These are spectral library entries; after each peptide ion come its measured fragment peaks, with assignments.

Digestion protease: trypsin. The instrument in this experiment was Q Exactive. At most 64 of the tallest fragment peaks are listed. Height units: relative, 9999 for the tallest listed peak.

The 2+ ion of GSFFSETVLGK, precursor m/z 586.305
Mz: 102.06 | I: 266 | ann: Imm-E
Mz: 110.07 | I: 110
Mz: 112.08 | I: 1045
Mz: 120.08 | I: 9999 | ann: Imm-F
Mz: 129.07 | I: 102
Mz: 129.10 | I: 723 | ann: y1-H2O
Mz: 130.09 | I: 464 | ann: y1-NH3
Mz: 136.08 | I: 223
Mz: 145.06 | I: 186 | ann: b2
Mz: 147.11 | I: 576 | ann: y1
Mz: 173.13 | I: 239 | ann: int TV-CO
Mz: 186.12 | I: 153 | ann: y2-H2O
Mz: 187.07 | I: 194
Mz: 191.12 | I: 607
Mz: 201.12 | I: 242 | ann: int TV
Mz: 204.13 | I: 1182 | ann: y2
Mz: 205.10 | I: 418
Mz: 207.11 | I: 417 | ann: int SF-CO
Mz: 217.08 | I: 150 | ann: int SE
Mz: 219.11 | I: 122
Mz: 235.11 | I: 211 | ann: int SF
Mz: 256.09 | I: 423
Mz: 258.14 | I: 108
Mz: 261.16 | I: 194
Mz: 267.15 | I: 667
Mz: 274.12 | I: 721 | ann: b3-H2O
Mz: 275.17 | I: 179
Mz: 292.13 | I: 132 | ann: b3
Mz: 300.12 | I: 455
Mz: 312.16 | I: 130
Mz: 317.22 | I: 1016 | ann: y3
Mz: 318.13 | I: 389
Mz: 347.24 | I: 407
Mz: 355.16 | I: 117
Mz: 355.24 | I: 136
Mz: 399.19 | I: 482
Mz: 416.29 | I: 261 | ann: y4
Mz: 417.20 | I: 318 | ann: int SETV
Mz: 426.27 | I: 111
Mz: 447.19 | I: 133
Mz: 465.20 | I: 110 | ann: int FSET
Mz: 516.32 | I: 123
Mz: 517.33 | I: 410 | ann: y5
Mz: 532.29 | I: 309
Mz: 546.26 | I: 176
Mz: 603.32 | I: 345
Mz: 646.38 | I: 273 | ann: y6
Mz: 733.41 | I: 1803 | ann: y7
Mz: 799.50 | I: 261
Mz: 807.42 | I: 802
Mz: 880.48 | I: 782 | ann: y8
Mz: 883.50 | I: 461
Mz: 886.56 | I: 101
Mz: 954.48 | I: 305
Mz: 997.58 | I: 102
Estimated confidence: high

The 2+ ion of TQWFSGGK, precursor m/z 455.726
Mz: 101.07 | I: 2885 | ann: Imm-Q
Mz: 110.07 | I: 1709
Mz: 112.07 | I: 654
Mz: 120.08 | I: 5014 | ann: Imm-F
Mz: 129.07 | I: 627
Mz: 129.10 | I: 4995 | ann: y1-H2O
Mz: 130.09 | I: 3144 | ann: y1-NH3
Mz: 136.08 | I: 9838
Mz: 143.12 | I: 436
Mz: 147.11 | I: 4399 | ann: y1
Mz: 148.08 | I: 588
Mz: 150.05 | I: 652
Mz: 152.07 | I: 1051
Mz: 158.09 | I: 740
Mz: 159.08 | I: 534
Mz: 169.10 | I: 435
Mz: 169.13 | I: 496
Mz: 170.06 | I: 533
Mz: 173.13 | I: 1695
Mz: 175.12 | I: 2264
Mz: 178.05 | I: 652
Mz: 186.12 | I: 707 | ann: y2-H2O
Mz: 187.14 | I: 9999
Mz: 188.07 | I: 1980
Mz: 193.10 | I: 782
Mz: 195.08 | I: 2355
Mz: 204.13 | I: 2257 | ann: y2
Mz: 210.03 | I: 481
Mz: 212.10 | I: 509 | ann: b2-H2O
Mz: 215.14 | I: 1533
Mz: 221.09 | I: 1365
Mz: 226.16 | I: 546
Mz: 230.11 | I: 2717 | ann: b2
Mz: 232.06 | I: 3379
Mz: 237.16 | I: 9286
Mz: 239.09 | I: 7875
Mz: 244.17 | I: 1930
Mz: 249.09 | I: 2236
Mz: 258.15 | I: 419
Mz: 259.12 | I: 809
Mz: 260.20 | I: 1603
Mz: 261.16 | I: 3423 | ann: y3
Mz: 272.09 | I: 1393
Mz: 289.13 | I: 450
Mz: 306.16 | I: 798
Mz: 310.12 | I: 428
Mz: 317.18 | I: 1898
Mz: 332.19 | I: 472
Mz: 348.19 | I: 7343 | ann: y4
Mz: 365.22 | I: 420
Mz: 385.17 | I: 620
Mz: 389.25 | I: 783
Mz: 396.19 | I: 571 | ann: y7-H2O^2+
Mz: 417.25 | I: 567
Mz: 421.19 | I: 488 | ann: int WFS
Mz: 476.28 | I: 3232
Mz: 495.26 | I: 4047 | ann: y5
Mz: 589.37 | I: 1467
Mz: 595.29 | I: 1880
Mz: 681.34 | I: 4741 | ann: y6
Mz: 690.41 | I: 774
Mz: 694.36 | I: 575
Mz: 747.43 | I: 2391
Mz: 821.37 | I: 712
Estimated confidence: high

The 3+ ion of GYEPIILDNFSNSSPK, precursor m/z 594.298
Mz: 101.07 | I: 453
Mz: 102.06 | I: 1651 | ann: Imm-E
Mz: 110.07 | I: 731
Mz: 113.07 | I: 379
Mz: 120.08 | I: 8261 | ann: Imm-F
Mz: 129.10 | I: 2076 | ann: y1-H2O
Mz: 130.09 | I: 458 | ann: y1-NH3
Mz: 130.58 | I: 289
Mz: 133.09 | I: 451
Mz: 136.08 | I: 8432 | ann: Imm-Y
Mz: 147.11 | I: 1330 | ann: y1
Mz: 158.09 | I: 317
Mz: 167.06 | I: 412
Mz: 169.10 | I: 337
Mz: 175.12 | I: 580
Mz: 183.15 | I: 6650 | ann: int PI-CO
Mz: 191.12 | I: 784
Mz: 193.10 | I: 9999 | ann: a2
Mz: 199.18 | I: 1944
Mz: 201.12 | I: 401
Mz: 209.09 | I: 611
Mz: 211.14 | I: 3589 | ann: int PI
Mz: 221.09 | I: 3008 | ann: b2
Mz: 239.10 | I: 750
Mz: 244.17 | I: 3161 | ann: y2
Mz: 261.16 | I: 502
Mz: 267.82 | I: 332
Mz: 285.01 | I: 1293
Mz: 286.01 | I: 361
Mz: 299.06 | I: 460
Mz: 313.19 | I: 432 | ann: y3-H2O
Mz: 324.23 | I: 968 | ann: int PII
Mz: 331.20 | I: 843 | ann: y3
Mz: 355.07 | I: 938
Mz: 396.33 | I: 456
Mz: 418.24 | I: 691
Mz: 425.21 | I: 684
Mz: 435.26 | I: 391
Mz: 453.25 | I: 456
Mz: 463.70 | I: 457
Mz: 466.72 | I: 526
Mz: 475.73 | I: 471
Mz: 528.01 | I: 415
Mz: 532.27 | I: 1957 | ann: y5
Mz: 552.34 | I: 548 | ann: int PIILD
Mz: 604.59 | I: 511
Mz: 619.30 | I: 2539 | ann: y6
Mz: 693.36 | I: 550
Mz: 711.13 | I: 2561
Mz: 856.42 | I: 605
Mz: 995.44 | I: 818 | ann: y9
Estimated confidence: high